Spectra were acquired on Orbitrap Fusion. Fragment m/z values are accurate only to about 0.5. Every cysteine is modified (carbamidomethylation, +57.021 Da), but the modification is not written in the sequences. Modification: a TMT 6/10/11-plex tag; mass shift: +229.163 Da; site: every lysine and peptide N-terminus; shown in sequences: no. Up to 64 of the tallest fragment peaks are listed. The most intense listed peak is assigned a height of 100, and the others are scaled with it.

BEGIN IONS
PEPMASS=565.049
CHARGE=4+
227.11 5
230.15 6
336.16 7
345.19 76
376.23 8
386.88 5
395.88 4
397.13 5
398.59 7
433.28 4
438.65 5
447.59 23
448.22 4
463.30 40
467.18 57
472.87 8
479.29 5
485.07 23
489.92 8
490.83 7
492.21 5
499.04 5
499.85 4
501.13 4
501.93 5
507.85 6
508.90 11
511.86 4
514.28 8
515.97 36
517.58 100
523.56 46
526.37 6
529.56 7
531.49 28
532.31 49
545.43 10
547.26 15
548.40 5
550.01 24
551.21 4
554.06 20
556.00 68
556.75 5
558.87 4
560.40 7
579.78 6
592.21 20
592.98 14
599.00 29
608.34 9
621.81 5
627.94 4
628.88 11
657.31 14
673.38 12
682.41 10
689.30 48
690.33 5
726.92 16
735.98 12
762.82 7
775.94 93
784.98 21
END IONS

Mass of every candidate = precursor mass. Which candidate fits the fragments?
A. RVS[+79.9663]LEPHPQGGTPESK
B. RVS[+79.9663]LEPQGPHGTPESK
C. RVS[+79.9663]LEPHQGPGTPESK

Answer: C, RVS[+79.9663]LEPHQGPGTPESK. How many b and y ions does each candidate match? 15 for A, 16 for B and 20 for C.

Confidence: 99%
Peak assignments:
345.19 y4 2+
376.23 y1
447.59 b5 2+ or b6-H3PO4 2+
463.30 y2
467.18 b2-H2O
472.87 y7 2+
485.07 b2
515.97 b7-H3PO4 2+
523.56 b12 3+ or b13-H3PO4 3+
556.00 b13 3+
579.78 b8-H3PO4 2+
592.21 y3
599.00 b14 3+
608.34 b9-H3PO4 2+
628.88 b8 2+
657.31 b9 2+ or b10-H3PO4 2+
673.38 y11-H2O 2+
682.41 y11 2+
689.30 y4
690.33 y4 isotope
735.98 b12-H3PO4 2+
775.94 b12-H2O 2+
784.98 b12 2+